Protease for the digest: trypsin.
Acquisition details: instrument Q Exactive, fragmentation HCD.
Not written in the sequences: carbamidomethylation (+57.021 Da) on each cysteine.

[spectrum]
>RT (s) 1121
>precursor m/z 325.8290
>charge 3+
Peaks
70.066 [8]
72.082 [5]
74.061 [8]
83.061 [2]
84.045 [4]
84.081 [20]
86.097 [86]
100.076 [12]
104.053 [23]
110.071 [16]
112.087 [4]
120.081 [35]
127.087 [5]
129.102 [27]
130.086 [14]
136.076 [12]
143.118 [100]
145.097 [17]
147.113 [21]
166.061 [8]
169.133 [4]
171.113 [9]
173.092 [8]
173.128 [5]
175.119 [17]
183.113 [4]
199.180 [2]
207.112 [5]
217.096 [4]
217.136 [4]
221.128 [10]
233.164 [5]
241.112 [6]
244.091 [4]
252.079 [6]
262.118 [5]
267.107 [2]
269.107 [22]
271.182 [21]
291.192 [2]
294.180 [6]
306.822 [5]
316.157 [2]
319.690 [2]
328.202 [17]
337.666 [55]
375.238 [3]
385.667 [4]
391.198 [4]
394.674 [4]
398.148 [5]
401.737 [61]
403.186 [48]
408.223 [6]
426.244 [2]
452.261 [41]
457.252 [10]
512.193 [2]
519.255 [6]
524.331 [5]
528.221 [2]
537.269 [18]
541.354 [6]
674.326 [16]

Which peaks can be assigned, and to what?
147.113: y1 +K
74.061: y1 2+
294.180: y2 +F
408.223: y3 +N
537.269: y4 +E
674.326: y5 +H
337.666: y5 2+
403.186: y6 2+ +M
306.822: y7 3+ +L
171.113: b2 +GL
129.102: y1-H2O
130.086: y1-NH3
391.198: y3-NH3
519.255: y4-H2O
394.674: y6-NH3 2+
143.118: a2
241.112: MH-CO internal
244.091: EN internal
262.118: NF internal
267.107: HE internal
269.107: MH internal
398.148: MHE internal
512.193: MHEN internal
528.221: HENF internal
84.045: E-H2O immonium
84.081: K-NH3 immonium
86.097: L/I immonium
104.053: M immonium
110.071: H immonium
120.081: F immonium

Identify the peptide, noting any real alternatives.
GLMHENFK
P(correct): 0.99